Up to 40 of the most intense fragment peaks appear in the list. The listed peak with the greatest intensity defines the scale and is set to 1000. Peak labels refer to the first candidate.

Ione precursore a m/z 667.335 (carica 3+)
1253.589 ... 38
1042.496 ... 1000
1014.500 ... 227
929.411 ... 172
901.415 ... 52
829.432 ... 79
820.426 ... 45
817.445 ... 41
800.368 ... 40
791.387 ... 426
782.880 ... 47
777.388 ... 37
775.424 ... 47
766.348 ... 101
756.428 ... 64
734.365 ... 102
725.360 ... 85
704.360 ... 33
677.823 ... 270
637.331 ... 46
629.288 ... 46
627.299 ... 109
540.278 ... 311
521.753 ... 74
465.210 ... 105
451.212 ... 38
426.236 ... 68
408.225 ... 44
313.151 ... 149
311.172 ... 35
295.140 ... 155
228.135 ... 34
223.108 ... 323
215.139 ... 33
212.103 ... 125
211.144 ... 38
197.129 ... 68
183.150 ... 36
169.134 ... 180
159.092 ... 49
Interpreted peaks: y(2) +FG (223.108) | b(5) (629.288) | b(6) +H (766.348) | b(7) +Y (929.411) | b(7)^2 (465.210) | b(8) +I (1042.496) | b(8)^2 (521.753) | b(10) +PN (1253.589) | b(10)^2 (627.299) | b(11)^2 +T (677.823) | b(12)^2 +L (734.365) | b(13)^2 +N (791.387) | b(12)-18^2 (725.360) | b(13)-17^2 (782.880) | a(2) (215.139) | a(7) (901.415) | a(8) (1014.500) | int(PV-28) (169.134) | int(IP-28) (183.150) | int(PV) (197.129) | int(IP) (211.144) | int(PN) (212.103) | int(LN) (228.135) | int(PNT-18) (295.140) | int(NPV) (311.172) | int(PNT) (313.151) | int(IPNT) (426.236) | int(PNTLN) (540.278) | int(PNTLNP) (637.331)
Suggested sequence: IEDRDHYIPNTLNPVFG, confident
Elemental formula: C90H134N24O28 | Theoretical neutral mass: 1998.9799 Da | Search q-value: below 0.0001 | Protein: Myoferlin (Myof, Q69ZN7) | Protein positions: 1574-1590

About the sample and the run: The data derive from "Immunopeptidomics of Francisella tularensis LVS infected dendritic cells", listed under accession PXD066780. Enzyme: none (no digestion step). What were the spectra measured on? Q Exactive.